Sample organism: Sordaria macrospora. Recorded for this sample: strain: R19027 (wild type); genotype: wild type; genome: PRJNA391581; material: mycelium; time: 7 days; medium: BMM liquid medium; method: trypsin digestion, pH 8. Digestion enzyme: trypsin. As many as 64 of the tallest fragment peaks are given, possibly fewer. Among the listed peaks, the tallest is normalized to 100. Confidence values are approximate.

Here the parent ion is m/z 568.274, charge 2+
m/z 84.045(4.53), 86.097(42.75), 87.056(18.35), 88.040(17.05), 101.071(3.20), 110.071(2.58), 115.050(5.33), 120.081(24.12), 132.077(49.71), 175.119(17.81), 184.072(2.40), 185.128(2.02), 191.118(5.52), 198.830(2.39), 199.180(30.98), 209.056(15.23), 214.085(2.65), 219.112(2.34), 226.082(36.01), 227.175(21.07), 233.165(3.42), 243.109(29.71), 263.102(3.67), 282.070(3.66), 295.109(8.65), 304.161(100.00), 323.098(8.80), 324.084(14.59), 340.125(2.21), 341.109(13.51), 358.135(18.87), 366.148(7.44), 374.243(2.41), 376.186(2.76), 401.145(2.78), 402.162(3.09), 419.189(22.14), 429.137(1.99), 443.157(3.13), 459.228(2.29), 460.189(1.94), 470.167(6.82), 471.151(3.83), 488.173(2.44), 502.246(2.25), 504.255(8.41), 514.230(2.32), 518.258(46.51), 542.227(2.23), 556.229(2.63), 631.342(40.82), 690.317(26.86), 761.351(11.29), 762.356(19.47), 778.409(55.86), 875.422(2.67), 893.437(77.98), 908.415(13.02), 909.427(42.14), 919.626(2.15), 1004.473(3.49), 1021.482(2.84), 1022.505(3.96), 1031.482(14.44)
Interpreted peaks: imm E-H2O (84.05); imm L/I (86.10); a1 (87.06); imm D (88.04); imm Q (101.07); imm F (120.08); y1 (175.12); b2-NH3 (226.08); b2 (243.11); internal-DF (263.10); y2 (304.16); b3-H2O (340.13); b3-NH3 (341.11); b3 (358.14); internal-DFI (376.19); y3-NH3 (402.16); y3 (419.19); b4-NH3 (488.17); y8-H2O^2 (502.25); y4 (518.26); y5 (631.34); y6 (778.41); y7-H2O (875.42); y7 (893.44); y8-NH3 (1004.47)
Interpretation: NQDFIVDER, secure
Molecular formula: C48H74N14O18 | Calculated mass: 1134.5306 Da | Share of listed intensity explained: 62% | Backbone bonds with an ion: 7 of 8 | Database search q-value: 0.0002 | From protein: Mitogen-activated protein kinase (mak1, A0A8S8ZXR9) | Specificity: one end was not made by the enzyme